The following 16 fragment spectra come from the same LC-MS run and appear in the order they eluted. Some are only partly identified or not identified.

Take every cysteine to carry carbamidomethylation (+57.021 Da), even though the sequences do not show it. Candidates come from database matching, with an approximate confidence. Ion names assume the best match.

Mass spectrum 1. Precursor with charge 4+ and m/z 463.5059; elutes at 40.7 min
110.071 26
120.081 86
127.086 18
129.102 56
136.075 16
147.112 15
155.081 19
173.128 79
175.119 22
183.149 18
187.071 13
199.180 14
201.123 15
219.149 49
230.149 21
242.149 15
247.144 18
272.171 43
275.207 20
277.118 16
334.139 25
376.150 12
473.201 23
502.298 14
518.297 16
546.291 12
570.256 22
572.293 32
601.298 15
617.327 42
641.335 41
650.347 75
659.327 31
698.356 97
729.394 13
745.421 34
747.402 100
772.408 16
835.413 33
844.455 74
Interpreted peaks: y1 = 175.12, y6 = 747.40, y7 = 844.46, b7 = 745.42, y6-18 = 729.39, Imm-Y = 136.08
Top candidate: KSLM(ox)GVIYVPLTDKDR
Confidence: low
Also possible: none
Observed mass: 1849.994 Da

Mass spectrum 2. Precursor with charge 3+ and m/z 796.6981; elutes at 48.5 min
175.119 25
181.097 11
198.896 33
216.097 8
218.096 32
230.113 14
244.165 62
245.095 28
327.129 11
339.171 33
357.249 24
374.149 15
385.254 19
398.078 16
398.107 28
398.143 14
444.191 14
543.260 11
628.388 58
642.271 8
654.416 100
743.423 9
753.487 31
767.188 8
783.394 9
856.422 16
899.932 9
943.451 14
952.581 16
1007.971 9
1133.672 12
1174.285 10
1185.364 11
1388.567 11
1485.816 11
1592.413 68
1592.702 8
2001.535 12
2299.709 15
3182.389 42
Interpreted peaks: y1 = 175.12, y3 = 385.25, y5 = 628.39, y6 = 743.42, y15^2 = 856.42, y16^2 = 899.93, y17^2 = 943.45, y18^2 = 1007.97, b3 = 374.15, a2 = 218.10
Top candidate: NMQESSFSLSGAQYDDSRPIR
Confidence: fairly high
Also possible: none
Mods: none | Elemental formula: C99H154N30O37S | Bond coverage: 8 of 20 | Observed mass: 2387.072 Da
Likely co-fragmented peptide: QSVENTSTQTDPM(ox)AQVPTVLPK, 3+, precursor 796.39. Ions: b2 = 216.10, y2 = 244.17, y3 = 357.25, y6 = 654.42, y7 = 753.49, y9 = 952.58

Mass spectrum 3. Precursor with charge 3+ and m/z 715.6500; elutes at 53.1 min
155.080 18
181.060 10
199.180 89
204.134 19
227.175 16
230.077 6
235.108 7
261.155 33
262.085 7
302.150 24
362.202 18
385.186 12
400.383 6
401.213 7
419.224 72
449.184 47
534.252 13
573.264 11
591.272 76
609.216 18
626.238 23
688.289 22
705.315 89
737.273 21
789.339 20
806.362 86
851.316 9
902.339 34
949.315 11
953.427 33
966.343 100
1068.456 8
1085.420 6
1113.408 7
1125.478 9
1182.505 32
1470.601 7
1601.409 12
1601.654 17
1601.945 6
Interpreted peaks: y2 = 204.13, y3 = 261.16, y4 = 362.20, y5 = 419.22, y6 = 534.25, y7 = 591.27, y8 = 705.32, y9 = 806.36, y10 = 953.43, y11 = 1068.46, y12 = 1125.48, y13 = 1182.51, y15 = 1470.60, b2 = 227.18, y5-18 = 401.21, y7-18 = 573.26, y8-17 = 688.29, y9-17 = 789.34, a2 = 199.18, int(PG) = 155.08, int(GGD) = 230.08, int(PGF) = 302.15, int(PGFM(ox)) = 449.18, int(PGFM(ox)C) = 609.22, int(PGFM(ox)CQ) = 737.27
Top candidate: IIPGFM(ox)CQGGDFTNGDGTGGK
Confidence: high
Also possible: none
Mods: oxidation on M6 | Elemental formula: C90H137N25O32S2 | Bond coverage: 14 of 20 | Observed mass: 2143.928 Da

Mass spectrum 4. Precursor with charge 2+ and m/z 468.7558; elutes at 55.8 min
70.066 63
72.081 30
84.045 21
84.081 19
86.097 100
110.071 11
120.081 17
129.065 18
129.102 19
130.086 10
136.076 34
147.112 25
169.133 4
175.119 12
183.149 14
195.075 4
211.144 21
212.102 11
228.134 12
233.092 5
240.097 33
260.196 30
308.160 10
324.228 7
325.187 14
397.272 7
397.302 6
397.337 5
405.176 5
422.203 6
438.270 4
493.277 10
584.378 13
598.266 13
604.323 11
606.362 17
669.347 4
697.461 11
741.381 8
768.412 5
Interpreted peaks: y1 = 147.11, y5 = 669.35, y6 = 768.41, y1-18 = 129.10, y1-17 = 130.09, Imm-P = 70.07, Imm-V = 72.08, Imm-K-17 = 84.08, Imm-L/I = 86.10, Imm-F = 120.08
Top candidate: APVMLFMK
Confidence: fairly high
Also possible: none
Mods: none | Elemental formula: C44H73N9O9S2 | Bond coverage: 3 of 7 | Observed mass: 935.497 Da

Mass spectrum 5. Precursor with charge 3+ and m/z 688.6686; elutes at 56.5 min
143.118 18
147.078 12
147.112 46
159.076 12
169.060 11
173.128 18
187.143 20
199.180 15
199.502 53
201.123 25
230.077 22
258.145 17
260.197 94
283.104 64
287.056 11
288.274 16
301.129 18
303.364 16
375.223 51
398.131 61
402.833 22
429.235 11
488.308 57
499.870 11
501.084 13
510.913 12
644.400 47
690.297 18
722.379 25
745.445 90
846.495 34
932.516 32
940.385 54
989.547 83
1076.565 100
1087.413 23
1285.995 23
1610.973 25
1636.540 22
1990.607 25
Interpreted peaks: y1 = 147.11, y2 = 260.20, y3 = 375.22, y4 = 488.31, y6 = 644.40, y7 = 745.45, y8 = 846.50, b2-18 = 169.06, b3-18 = 283.10, b4-18 = 398.13, b8-18 = 940.39, b9-18 = 1087.41, a2 = 159.08, int(ND) = 230.08, int(TGV) = 258.15, int(YH) = 301.13
Top candidate: EGNDLYHEM(ox)ITTGVIDLK
Confidence: fairly high
Also possible: none
Mods: oxidation on M9 | Elemental formula: C89H142N22O32S | Bond coverage: 7 of 17 | Observed mass: 2062.984 Da

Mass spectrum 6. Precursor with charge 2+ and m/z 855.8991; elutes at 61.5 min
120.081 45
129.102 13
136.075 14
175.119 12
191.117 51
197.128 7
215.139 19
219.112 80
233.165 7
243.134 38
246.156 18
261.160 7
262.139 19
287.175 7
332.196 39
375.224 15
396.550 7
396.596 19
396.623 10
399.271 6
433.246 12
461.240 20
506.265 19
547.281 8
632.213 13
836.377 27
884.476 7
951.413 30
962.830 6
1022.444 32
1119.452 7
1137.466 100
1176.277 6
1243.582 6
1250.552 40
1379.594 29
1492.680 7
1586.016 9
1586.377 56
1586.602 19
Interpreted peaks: y2 = 262.14, y3 = 375.22, y4 = 506.27, y7 = 836.38, y8 = 951.41, y9 = 1022.44, y10 = 1137.47, y11 = 1250.55, y12 = 1379.59, y13 = 1492.68, b2 = 219.11, b3 = 332.20, b4 = 461.24, y1-18 = 129.10, y10-18 = 1119.45, a2 = 191.12, a4 = 433.25, int(LE-28) = 215.14, int(FL-28) = 233.17, int(LE) = 243.13, int(FL) = 261.16, Imm-F = 120.08
Top candidate: AFLEIDADSNEMIDK
Confidence: high
Also possible: none
Mods: none | Elemental formula: C73H115N17O28S | Bond coverage: 10 of 14 | Observed mass: 1709.784 Da

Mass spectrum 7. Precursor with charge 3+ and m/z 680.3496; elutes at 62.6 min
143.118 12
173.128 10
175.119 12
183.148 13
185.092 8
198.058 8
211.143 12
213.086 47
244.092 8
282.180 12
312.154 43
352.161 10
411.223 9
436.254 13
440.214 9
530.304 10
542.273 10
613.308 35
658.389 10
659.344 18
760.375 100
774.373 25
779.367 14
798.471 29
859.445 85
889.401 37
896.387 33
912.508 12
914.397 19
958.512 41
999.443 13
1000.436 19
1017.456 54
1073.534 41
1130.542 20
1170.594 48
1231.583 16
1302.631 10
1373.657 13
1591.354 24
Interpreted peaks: y1 = 175.12, y4 = 530.30, y5 = 659.34, y6 = 774.37, y7 = 889.40, y8 = 1017.46, y9 = 1130.54, y10 = 1231.58, y11 = 1302.63, y12 = 1373.66, y8-18 = 999.44, y8-17 = 1000.44, a2 = 143.12, int(ADG) = 244.09, int(PLA) = 282.18
Top candidate: VADGLPLAATIQDDEQLNR
Confidence: high
Also possible: none
Mods: none | Elemental formula: C86H143N25O32 | Bond coverage: 10 of 18 | Observed mass: 2038.027 Da
Likely co-fragmented peptide: TSPDVVFAYGFR, 2+, precursor 679.84. Ions: y4 = 542.27, y5 = 613.31, y6 = 760.38, y7 = 859.45, y8 = 958.51, y9 = 1073.53, y10 = 1170.59

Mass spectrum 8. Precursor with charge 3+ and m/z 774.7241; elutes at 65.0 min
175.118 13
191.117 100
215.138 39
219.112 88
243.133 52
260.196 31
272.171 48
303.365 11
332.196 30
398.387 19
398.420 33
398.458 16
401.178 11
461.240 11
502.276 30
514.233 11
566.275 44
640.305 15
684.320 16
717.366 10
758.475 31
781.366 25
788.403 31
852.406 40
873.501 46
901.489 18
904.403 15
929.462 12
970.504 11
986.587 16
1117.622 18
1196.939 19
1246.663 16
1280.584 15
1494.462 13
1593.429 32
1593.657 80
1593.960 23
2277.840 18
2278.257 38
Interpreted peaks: y2 = 260.20, y6 = 758.48, y7 = 873.50, y8 = 986.59, y9 = 1117.62, y10 = 1246.66, b2 = 219.11, b3 = 332.20, b4 = 461.24, a2 = 191.12
Top candidate: AFLEIDADSNEMIDKQELIK
Confidence: fairly high
Also possible: none
Mods: none | Elemental formula: C101H164N24O36S | Bond coverage: 9 of 19 | Observed mass: 2321.150 Da

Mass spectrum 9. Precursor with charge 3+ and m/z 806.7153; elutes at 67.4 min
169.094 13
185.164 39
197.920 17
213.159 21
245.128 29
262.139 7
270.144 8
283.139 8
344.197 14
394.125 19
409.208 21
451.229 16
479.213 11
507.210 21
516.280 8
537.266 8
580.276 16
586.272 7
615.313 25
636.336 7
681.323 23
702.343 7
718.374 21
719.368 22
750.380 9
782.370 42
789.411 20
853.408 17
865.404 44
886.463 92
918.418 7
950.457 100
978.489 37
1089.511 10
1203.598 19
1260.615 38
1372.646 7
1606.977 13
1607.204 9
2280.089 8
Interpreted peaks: y5 = 580.28, y6 = 681.32, y7 = 782.37, y8 = 853.41, y9 = 950.46, b2 = 213.16, y5-64 = 516.28, y7-64 = 718.37, y8-64 = 789.41, y9-64 = 886.46, a2 = 185.16, int(TPA) = 270.14, int(YDD) = 394.13, int(LYDD) = 507.21
Top candidate: VLYDDLIEYADGTPATTSQM(ox)AK
Confidence: fairly high
Also possible: none
Mods: oxidation on M20 | Elemental formula: C105H164N24O39S | Bond coverage: 6 of 21 | Observed mass: 2417.124 Da
Likely co-fragmented peptide: VGDPFVSDTIQGPQIDNVQFDK, 3+, precursor 807.06. Ions: y2 = 262.14, y3 = 409.21, y4 = 537.27, b6 = 615.31, y5 = 636.34, b7 = 702.34, y6 = 750.38, y7 = 865.40, b9 = 918.42, y8 = 978.49, y10 = 1203.60, y11 = 1260.62

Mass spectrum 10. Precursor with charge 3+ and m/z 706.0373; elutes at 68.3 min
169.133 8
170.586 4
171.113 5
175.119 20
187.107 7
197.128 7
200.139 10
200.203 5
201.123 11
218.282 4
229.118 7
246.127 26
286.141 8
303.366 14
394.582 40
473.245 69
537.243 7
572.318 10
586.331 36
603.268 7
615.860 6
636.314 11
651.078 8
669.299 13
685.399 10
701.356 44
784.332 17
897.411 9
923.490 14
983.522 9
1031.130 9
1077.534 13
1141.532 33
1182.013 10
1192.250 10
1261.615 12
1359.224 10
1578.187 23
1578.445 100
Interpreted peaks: y1 = 175.12, y4 = 473.25, y5 = 586.33, y6 = 701.36, y9 = 1077.53, b2 = 171.11, b3 = 286.14, b9-17 = 923.49
Top candidate: GIDVQQVSLVVNYDLPSNR
Confidence: fairly high
Also possible: none
Mods: none | Elemental formula: C92H150N26O31 | Bond coverage: 7 of 18 | Observed mass: 2115.090 Da

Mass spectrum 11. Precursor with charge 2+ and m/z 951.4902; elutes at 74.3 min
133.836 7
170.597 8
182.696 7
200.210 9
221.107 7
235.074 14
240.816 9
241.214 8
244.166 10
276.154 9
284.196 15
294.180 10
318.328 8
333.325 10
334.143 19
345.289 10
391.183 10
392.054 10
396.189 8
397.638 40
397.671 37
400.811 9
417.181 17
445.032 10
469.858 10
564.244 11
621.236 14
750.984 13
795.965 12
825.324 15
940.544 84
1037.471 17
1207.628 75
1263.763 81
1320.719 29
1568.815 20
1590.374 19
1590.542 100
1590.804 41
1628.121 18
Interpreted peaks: y2 = 294.18, y11 = 1207.63, y12 = 1320.72, y14 = 1568.82, b2 = 235.07, b3 = 334.14, b4-18 = 417.18, b5-18 = 564.24, b10-17 = 1037.47
Top candidate: M(ox)SVTFIGNSTAIQELFK
Confidence: fairly high
Also possible: none
Mods: oxidation on M1 | Elemental formula: C85H136N20O27S | Bond coverage: 5 of 16 | Observed mass: 1900.966 Da

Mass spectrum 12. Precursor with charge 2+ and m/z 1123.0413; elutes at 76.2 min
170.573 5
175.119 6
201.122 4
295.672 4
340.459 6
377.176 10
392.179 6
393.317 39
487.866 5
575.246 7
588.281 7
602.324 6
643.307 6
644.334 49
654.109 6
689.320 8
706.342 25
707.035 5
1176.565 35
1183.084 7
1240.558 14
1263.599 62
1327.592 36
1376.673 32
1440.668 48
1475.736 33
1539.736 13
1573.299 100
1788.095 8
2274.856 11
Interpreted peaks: y1 = 175.12, y3 = 377.18, y6 = 644.33, y12 = 1240.56, y13 = 1327.59, y14 = 1440.67, y15 = 1539.74, b3 = 392.18, b6 = 706.34, y12-64 = 1176.57, y13-64 = 1263.60, y14-64 = 1376.67, y15-64 = 1475.74, b5-18 = 575.25, b6-17 = 689.32, a2 = 201.12
Top candidate: DLYSNIVLSGGSTM(ox)FPGISDR
Confidence: fairly high
Also possible: none
Mods: oxidation on M14 | Elemental formula: C97H153N25O34S | Bond coverage: 8 of 20 | Observed mass: 2244.068 Da

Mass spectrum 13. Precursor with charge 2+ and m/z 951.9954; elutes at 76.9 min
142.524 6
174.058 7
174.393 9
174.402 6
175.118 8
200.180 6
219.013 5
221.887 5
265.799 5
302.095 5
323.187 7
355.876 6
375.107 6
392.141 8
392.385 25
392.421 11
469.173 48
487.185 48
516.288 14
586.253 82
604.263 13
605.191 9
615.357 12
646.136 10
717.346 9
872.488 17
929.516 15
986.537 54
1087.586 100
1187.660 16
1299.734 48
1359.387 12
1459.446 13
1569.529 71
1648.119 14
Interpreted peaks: y1 = 175.12, y5 = 516.29, y6 = 615.36, y9 = 872.49, y10 = 929.52, y11 = 986.54, y12 = 1087.59, y14 = 1299.73, b1 = 174.06, b5 = 604.26, b6 = 717.35, b4-18 = 487.19, b5-18 = 586.25
Top candidate: (ac)-METTVLVTGGSGLVGNGIR
Confidence: high
Also possible: none
Mods: acetylation on the N-terminus | Elemental formula: C80H139N23O28S | Bond coverage: 10 of 18 | Observed mass: 1901.976 Da

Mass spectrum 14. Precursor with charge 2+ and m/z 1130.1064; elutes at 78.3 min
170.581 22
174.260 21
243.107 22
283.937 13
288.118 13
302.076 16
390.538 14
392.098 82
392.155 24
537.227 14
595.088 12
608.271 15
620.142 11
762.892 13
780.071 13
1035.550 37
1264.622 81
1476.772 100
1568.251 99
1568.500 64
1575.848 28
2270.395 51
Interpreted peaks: y10 = 1035.55, y13 = 1264.62, y15 = 1476.77, y16 = 1575.85, b2 = 243.11
Top candidate: NQITNLVVIGGDGSLTGANLFR
Confidence: low
Also possible: none
Observed mass: 2258.198 Da

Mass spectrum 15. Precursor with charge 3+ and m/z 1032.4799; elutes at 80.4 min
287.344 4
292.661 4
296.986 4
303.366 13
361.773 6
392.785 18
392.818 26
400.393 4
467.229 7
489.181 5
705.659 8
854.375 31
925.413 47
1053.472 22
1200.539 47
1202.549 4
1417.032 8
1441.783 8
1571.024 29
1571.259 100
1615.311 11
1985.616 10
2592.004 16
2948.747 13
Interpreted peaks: y6 = 854.38, y7 = 925.41, y8 = 1053.47, y9 = 1200.54
Top candidate: VLTYTDELTPIDSSCSIFQASNWYER
Confidence: low
Also possible: none
Observed mass: 3094.418 Da

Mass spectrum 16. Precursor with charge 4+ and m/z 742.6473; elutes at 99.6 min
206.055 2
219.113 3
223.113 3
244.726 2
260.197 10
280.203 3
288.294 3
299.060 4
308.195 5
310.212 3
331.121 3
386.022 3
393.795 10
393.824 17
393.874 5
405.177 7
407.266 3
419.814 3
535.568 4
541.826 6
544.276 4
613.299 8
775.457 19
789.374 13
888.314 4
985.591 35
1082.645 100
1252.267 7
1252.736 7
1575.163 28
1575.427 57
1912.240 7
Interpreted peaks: y2 = 260.20, y7 = 775.46, y9 = 985.59, y10 = 1082.65, y10^2 = 541.83, b2 = 219.11, b4 = 405.18, b8 = 789.37, int(LPP) = 308.20, int(PIV) = 310.21, int(PPIV) = 407.27, int(PMALAE) = 613.30
Top candidate: AFADALEAIPMALAENSGLPPIVTVSELK
Confidence: fairly high
Also possible: none
Mods: none | Elemental formula: C134H219N31O42S | Bond coverage: 7 of 28 | Observed mass: 2966.560 Da

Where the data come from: Organism: Schistosoma mansoni. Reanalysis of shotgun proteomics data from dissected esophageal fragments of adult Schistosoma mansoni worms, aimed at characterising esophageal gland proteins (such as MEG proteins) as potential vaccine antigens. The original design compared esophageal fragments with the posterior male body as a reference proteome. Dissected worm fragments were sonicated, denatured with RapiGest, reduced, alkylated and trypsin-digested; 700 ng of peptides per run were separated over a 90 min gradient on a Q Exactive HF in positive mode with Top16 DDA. Recorded for this sample: material: esophageal fragment of adult worm; time: adult, 45 days after mouse infection. The protein sample was treated with trypsin for digestion. MS/MS acquired on Q Exactive HF.